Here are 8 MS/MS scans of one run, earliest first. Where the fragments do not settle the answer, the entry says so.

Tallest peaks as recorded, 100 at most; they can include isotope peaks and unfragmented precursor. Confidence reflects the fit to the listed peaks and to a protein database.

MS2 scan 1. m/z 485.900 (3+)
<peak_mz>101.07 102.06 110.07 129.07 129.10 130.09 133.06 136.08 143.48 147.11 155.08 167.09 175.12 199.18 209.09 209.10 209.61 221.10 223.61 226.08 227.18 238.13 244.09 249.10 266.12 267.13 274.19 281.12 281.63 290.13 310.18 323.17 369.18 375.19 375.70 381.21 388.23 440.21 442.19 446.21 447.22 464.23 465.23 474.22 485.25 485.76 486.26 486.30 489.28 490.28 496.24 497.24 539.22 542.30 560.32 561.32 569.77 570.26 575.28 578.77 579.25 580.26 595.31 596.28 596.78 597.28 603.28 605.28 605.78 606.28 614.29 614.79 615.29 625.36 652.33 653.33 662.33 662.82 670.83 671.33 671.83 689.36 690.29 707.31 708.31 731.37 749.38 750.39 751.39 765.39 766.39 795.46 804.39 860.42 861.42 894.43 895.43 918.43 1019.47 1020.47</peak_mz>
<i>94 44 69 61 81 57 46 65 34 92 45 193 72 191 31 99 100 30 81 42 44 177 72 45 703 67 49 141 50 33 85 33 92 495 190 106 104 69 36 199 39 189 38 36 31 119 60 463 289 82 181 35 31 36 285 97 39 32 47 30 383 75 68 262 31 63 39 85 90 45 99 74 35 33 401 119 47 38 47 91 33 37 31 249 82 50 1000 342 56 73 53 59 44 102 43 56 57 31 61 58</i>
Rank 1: H[+57.0215]APTDQPGVDAYK (about even, 45%) or [+57.0215]-HAPTDQPGVDAYK (less likely, 30%)
The fragments leave the site open.
Annotation (first sequence): 101.07 immonium Q | 110.07 immonium H | 129.10 y1-H2O+ | 130.09 y1-NH3+ | 136.08 immonium Y | 147.11 y1+ | 155.08 internal PG | 167.09 a1+ | 223.61 b4-H2O++ | 238.13 a2+ | 244.09 internal DQ | 266.12 b2+ | 267.13 b2+ 13C | 281.12 b5-H2O++ | 281.63 b5-H2O++ 13C | 290.13 b5++ | 310.18 y2+ | 369.18 internal PGVD | 375.19 y7++ | 375.70 y7++ 13C | 381.21 y3+ | 440.21 internal PGVDA | 442.19 internal PTDQ | 446.21 b4-H2O+ | 447.22 b4-H2O+ 13C | 464.23 b4+ | 465.23 b4+ 13C | 496.24 y4+ | 497.24 y4+ 13C | 579.25 b5+ | 580.26 b5+ 13C | 595.31 y5+ | 603.28 internal PGVDAY | 652.33 y6+ | 653.33 y6+ 13C | 690.29 b6-NH3+ | 707.31 b6+ | 708.31 b6+ 13C | 731.37 y7-H2O+ | 749.38 y7+ | 750.39 y7+ 13C | 751.39 y7+ 13C2 | 860.42 y8-NH3+ | 861.42 y8-NH3+ 13C

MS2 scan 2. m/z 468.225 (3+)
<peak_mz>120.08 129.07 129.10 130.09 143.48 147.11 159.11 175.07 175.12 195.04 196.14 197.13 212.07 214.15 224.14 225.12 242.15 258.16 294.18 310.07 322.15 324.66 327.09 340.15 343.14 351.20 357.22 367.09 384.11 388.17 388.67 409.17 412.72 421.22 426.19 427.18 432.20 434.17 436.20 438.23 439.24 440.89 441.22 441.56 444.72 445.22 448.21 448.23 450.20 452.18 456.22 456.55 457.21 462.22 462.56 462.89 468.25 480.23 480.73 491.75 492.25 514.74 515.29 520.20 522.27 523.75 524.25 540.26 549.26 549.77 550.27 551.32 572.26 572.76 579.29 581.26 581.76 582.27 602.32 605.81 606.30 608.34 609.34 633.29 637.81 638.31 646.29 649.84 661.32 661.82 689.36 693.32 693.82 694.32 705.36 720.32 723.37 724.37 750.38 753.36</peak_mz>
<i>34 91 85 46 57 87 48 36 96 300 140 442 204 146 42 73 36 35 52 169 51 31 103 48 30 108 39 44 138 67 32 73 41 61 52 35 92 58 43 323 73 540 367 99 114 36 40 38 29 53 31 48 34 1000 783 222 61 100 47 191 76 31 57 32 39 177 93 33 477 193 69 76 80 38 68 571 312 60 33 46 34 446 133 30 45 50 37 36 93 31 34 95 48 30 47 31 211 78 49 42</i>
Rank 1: no reliable match

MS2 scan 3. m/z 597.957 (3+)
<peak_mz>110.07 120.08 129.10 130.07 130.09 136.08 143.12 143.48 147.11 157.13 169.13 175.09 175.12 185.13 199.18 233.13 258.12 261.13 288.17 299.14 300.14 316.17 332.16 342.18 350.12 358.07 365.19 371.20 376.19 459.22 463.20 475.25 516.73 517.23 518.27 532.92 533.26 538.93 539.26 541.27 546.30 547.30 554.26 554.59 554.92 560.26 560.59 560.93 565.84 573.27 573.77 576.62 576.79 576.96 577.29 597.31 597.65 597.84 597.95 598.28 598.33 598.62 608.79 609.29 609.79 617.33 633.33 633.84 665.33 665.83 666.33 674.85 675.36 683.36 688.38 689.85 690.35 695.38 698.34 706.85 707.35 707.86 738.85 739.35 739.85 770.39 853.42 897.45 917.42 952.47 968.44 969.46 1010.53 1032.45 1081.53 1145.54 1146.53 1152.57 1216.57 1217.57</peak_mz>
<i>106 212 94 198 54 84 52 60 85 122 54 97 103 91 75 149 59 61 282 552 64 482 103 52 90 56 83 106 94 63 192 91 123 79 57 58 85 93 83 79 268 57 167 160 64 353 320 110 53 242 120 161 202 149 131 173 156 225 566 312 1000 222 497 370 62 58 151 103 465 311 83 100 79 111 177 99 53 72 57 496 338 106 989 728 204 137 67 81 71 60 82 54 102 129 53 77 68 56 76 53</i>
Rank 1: LW[+31.9898]MIALDM[+15.9949]SHGINSR (highly likely, 85%) or LWM[+31.9898]IALDM[+15.9949]SHGINSR (less likely, 5%)
The fragments leave the site open.
Elemental formula: C76H122N22O24S2 | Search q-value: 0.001
Annotation (first sequence): 110.07 immonium H | 175.12 y1+ | 332.16 b2+ | 342.18 y6++ | 376.19 y3+ | 459.22 y8++ | 463.20 b3+ | 516.73 y9++ | 517.23 y9++ 13C | 541.27 y10-CH4SO++ | 546.30 y5+ | 547.30 y5+ 13C | 560.26 y14+++ | 560.59 y14+++ 13C | 560.93 y14+++ 13C2 | 573.27 y10++ | 573.77 y10++ 13C | 576.62 precursor-CH4SO+++ | 576.79 y11-CH4SO++ | 576.96 precursor-CH4SO+++ 13C | 577.29 precursor-CH4SO+++ 13C2 | 597.95 precursor+++ | 598.28 precursor+++ 13C | 598.62 precursor+++ 13C2 | 608.79 y11++ | 609.29 y11++ 13C | 609.79 y11++ 13C2 | 633.33 y12-CH4SO++ | 633.84 y12-CH4SO++ 13C | 665.33 y12++ | 665.83 y12++ 13C | 666.33 y12++ 13C2 | 683.36 y6+ | 770.39 y7+ | 853.42 y8-CH4SO+ | 917.42 y8+ | 1032.45 y9+ | 1081.53 y10-CH4SO+ | 1145.54 y10+ | 1152.57 y11-CH4SO+ | 1216.57 y11+ | 1217.57 y11+ 13C

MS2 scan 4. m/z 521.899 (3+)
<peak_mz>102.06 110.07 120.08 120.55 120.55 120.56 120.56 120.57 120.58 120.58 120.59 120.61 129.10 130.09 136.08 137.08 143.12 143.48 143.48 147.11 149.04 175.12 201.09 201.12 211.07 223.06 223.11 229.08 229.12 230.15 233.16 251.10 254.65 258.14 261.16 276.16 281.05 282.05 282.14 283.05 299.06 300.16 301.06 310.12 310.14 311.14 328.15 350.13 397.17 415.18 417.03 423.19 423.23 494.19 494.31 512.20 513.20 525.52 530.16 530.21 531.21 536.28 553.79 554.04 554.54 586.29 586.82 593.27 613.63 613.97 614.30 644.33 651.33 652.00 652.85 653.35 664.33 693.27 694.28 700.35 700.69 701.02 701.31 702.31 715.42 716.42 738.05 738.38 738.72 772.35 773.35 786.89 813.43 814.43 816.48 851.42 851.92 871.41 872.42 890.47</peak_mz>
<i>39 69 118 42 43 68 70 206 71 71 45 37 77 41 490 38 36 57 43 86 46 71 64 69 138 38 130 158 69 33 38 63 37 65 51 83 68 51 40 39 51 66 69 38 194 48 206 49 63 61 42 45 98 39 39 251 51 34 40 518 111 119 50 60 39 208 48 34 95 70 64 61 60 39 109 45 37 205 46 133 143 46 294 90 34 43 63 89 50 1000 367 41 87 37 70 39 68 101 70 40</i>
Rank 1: [+26.0157]-DSVSDYVADYFEK (highly likely, 90%)
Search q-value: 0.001
Annotation: 102.06 immonium E | 120.08 immonium F | 129.10 y1-H2O+ | 130.09 y1-NH3+ | 136.08 immonium Y | 137.08 immonium Y 13C | 147.11 y1+ | 201.09 a2+ | 211.07 b2-H2O+ | 229.08 b2+ | 258.14 y2-H2O+ | 276.16 y2+ | 300.16 a3+ | 310.14 b3-H2O+ | 311.14 internal YF | 328.15 b3+ | 350.13 internal ADY | 397.17 b4-H2O+ | 415.18 b4+ | 423.23 y3+ | 512.20 b5-H2O+ | 513.20 b5-H2O+ 13C | 530.21 b5+ | 531.21 b5+ 13C | 586.29 y4+ | 693.27 b6+ | 694.28 b6+ 13C | 701.31 y5+ | 702.31 y5+ 13C | 772.35 y6+ | 773.35 y6+ 13C | 871.41 y7+ | 872.42 y7+ 13C

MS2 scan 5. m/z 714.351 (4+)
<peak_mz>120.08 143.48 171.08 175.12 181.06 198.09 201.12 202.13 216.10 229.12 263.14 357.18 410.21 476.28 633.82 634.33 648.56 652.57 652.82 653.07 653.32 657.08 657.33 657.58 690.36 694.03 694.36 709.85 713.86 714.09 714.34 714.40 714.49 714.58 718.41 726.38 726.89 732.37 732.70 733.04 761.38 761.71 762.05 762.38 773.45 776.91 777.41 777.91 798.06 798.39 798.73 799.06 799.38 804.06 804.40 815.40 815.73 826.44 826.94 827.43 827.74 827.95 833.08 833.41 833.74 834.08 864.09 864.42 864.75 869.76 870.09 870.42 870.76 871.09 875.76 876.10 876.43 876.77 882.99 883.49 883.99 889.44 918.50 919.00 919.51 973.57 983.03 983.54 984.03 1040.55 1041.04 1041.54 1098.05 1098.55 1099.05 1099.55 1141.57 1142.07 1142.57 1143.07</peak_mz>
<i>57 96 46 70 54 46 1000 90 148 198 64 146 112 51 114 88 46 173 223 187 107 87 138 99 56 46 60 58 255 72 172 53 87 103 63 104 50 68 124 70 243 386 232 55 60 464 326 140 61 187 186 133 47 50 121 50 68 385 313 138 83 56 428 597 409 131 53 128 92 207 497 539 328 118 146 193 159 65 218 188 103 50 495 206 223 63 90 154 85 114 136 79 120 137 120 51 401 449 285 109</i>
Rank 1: no peptide assigned

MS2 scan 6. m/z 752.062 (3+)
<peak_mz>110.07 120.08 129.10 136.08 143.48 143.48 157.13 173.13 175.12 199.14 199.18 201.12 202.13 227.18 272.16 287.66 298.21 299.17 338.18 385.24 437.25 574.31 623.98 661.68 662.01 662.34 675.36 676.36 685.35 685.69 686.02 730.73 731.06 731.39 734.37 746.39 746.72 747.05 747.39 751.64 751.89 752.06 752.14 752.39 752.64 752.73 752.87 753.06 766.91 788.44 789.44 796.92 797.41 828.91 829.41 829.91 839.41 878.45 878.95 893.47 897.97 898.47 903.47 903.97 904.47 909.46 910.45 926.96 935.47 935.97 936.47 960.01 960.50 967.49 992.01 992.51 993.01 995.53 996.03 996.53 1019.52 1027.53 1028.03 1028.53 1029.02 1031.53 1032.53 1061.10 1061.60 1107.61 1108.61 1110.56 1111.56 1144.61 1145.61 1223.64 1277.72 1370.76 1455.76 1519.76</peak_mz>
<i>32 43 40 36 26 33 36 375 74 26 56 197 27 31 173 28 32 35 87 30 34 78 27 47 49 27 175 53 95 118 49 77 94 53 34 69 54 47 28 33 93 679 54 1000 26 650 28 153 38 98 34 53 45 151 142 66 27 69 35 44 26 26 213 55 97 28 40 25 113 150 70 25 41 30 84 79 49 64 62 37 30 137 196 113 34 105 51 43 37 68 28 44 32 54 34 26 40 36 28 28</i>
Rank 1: SLAINVHDLM[+15.9949]LQDITHVYR (almost certain, 99%)
Elemental formula: C99H160N28O30S | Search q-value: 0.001
Annotation: 110.07 immonium H | 136.08 immonium Y | 173.13 a2+ | 175.12 y1+ | 201.12 b2+ | 202.13 b2+ 13C | 272.16 b3+ | 287.66 y4++ | 298.21 internal LAI | 299.17 internal AIN | 338.18 y2+ | 385.24 b4+ | 437.25 y3+ | 574.31 y4+ | 661.68 y16+++ | 662.01 y16+++ 13C | 662.34 y16+++ 13C2 | 675.36 y5+ | 676.36 y5+ 13C | 685.35 y17+++ | 685.69 y17+++ 13C | 686.02 y17+++ 13C2 | 730.73 precursor-CH4SO+++ | 731.06 precursor-CH4SO+++ 13C | 731.39 precursor-CH4SO+++ 13C2 | 752.06 precursor+++ | 752.39 precursor+++ 13C | 752.73 precursor+++ 13C2 | 753.06 precursor+++ 13C3 | 788.44 y6+ | 789.44 y6+ 13C | 796.92 y13-CH4SO++ | 797.41 y13-CH4SO++ 13C | 828.91 y13++ | 829.41 y13++ 13C | 829.91 y13++ 13C2 | 878.45 y14++ | 878.95 y14++ 13C | 903.47 y7+ | 904.47 y7+ 13C | 909.46 b16++ | 926.96 y15-NH3++ | 935.47 y15++ | 935.97 y15++ 13C | 936.47 y15++ 13C2 | 960.01 y16-CH4SO++ | 960.50 y16-CH4SO++ 13C | 992.01 y16++ | 992.51 y16++ 13C | 993.01 y16++ 13C2 | 995.53 y17-CH4SO++ | 996.03 y17-CH4SO++ 13C | 996.53 y17-CH4SO++ 13C2 | 1027.53 y17++ | 1028.03 y17++ 13C | 1028.53 y17++ 13C2 | 1031.53 y8+ | 1032.53 y8+ 13C | 1110.56 b10+ | 1111.56 b10+ 13C | 1144.61 y9+ | 1145.61 y9+ 13C | 1223.64 b11+ | 1455.76 y12-CH4SO+ | 1519.76 y12+

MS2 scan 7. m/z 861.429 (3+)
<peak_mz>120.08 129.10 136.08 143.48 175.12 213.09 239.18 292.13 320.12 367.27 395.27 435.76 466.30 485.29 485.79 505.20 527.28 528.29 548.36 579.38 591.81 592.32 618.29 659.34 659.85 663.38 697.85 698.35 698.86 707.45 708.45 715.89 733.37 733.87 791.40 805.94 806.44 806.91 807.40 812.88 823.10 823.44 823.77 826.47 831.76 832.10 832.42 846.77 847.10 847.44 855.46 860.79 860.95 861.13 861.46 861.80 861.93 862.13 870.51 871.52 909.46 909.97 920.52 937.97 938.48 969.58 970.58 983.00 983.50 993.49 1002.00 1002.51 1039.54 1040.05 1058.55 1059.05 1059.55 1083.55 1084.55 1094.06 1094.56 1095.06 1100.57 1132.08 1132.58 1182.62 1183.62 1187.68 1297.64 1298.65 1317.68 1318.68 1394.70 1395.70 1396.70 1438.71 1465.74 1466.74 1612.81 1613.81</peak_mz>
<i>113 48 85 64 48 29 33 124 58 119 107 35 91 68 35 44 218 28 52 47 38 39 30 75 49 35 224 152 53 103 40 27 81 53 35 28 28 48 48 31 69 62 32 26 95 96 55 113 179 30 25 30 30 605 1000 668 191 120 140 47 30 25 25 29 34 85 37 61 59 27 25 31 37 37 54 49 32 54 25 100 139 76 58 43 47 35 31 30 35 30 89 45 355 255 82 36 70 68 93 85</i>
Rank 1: D[+57.0215]FGQIFNC[+57.0215]LLPDAHASLVPPEGK (about even, 40%) or [+57.0215]-DFGQIFNC[+57.0215]LLPDAHASLVPPEGK (less likely, 30%)
The fragments leave the site open.
Annotation (first sequence): 120.08 immonium F | 129.10 y1-H2O+ | 292.13 a2+ | 320.12 b2+ | 505.20 b4+ | 527.28 y5+ | 528.29 y5+ 13C | 618.29 b5+ | 659.34 y13++ | 659.85 y13++ 13C | 715.89 y14++ | 826.47 y8+ | 909.46 y17++ | 909.97 y17++ 13C | 983.00 y18++ | 983.50 y18++ 13C | 1039.54 y19++ | 1040.05 y19++ 13C | 1132.08 y21++ | 1132.58 y21++ 13C | 1317.68 y13+ | 1318.68 y13+ 13C

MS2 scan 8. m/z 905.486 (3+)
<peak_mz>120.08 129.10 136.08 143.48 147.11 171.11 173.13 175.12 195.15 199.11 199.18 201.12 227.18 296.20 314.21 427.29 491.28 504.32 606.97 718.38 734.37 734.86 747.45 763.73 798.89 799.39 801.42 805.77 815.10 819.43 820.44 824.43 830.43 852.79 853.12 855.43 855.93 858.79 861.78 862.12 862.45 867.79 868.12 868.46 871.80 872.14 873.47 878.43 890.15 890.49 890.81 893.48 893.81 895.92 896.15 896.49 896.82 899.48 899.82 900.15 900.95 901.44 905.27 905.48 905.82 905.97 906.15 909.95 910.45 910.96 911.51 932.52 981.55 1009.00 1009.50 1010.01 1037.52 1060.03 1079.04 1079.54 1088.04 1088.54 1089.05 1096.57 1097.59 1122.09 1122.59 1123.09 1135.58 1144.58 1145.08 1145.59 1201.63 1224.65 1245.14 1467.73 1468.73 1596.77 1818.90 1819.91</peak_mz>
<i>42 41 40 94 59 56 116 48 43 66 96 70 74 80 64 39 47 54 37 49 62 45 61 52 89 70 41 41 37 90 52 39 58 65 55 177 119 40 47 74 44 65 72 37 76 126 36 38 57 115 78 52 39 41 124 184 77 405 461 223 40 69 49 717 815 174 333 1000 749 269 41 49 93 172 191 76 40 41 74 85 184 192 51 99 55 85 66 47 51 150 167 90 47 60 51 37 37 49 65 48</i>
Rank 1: IISILGTPTKLENEQDAYSHPLFK (more likely than not, 75%)
Annotation: 120.08 immonium F | 129.10 y1-H2O+ | 136.08 immonium Y | 147.11 y1+ | 171.11 internal LG | 173.13 internal IS-CO | 199.11 internal TP | 199.18 a2+ | 201.12 internal IS | 227.18 b2+ | 296.20 b3-H2O+ | 314.21 b3+ | 427.29 b4+ | 504.32 y4+ | 867.79 y23+++ | 868.12 y23+++ 13C | 868.46 y23+++ 13C2 | 899.48 precursor-H2O+++ | 899.82 precursor-H2O+++ 13C | 900.15 precursor-H2O+++ 13C2 | 900.95 y15-H2O++ | 901.44 y15-NH3++ | 905.48 precursor+++ | 905.82 precursor+++ 13C | 906.15 precursor+++ 13C2 | 909.95 y15++ | 910.45 y15++ 13C | 910.96 y15++ 13C2 | 1009.00 y17++ | 1009.50 y17++ 13C | 1010.01 y17++ 13C2 | 1079.04 y19-H2O++ | 1079.54 y19-H2O++ 13C | 1088.04 y19++ | 1088.54 y19++ 13C | 1089.05 y19++ 13C2 | 1135.58 y20-H2O++ | 1144.58 y20++ | 1145.08 y20++ 13C | 1145.59 y20++ 13C2 | 1818.90 y15+ | 1819.91 y15+ 13C

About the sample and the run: The biological source of the sample is Caenorhabditis elegans. Experimental condition: treatment: BS3 cross-linking; dose: 0.5 mM BS3; extract: in-gel trypsin digest of cross-linked bands. Enzyme: trypsin. The instrument used was Orbitrap Ascend.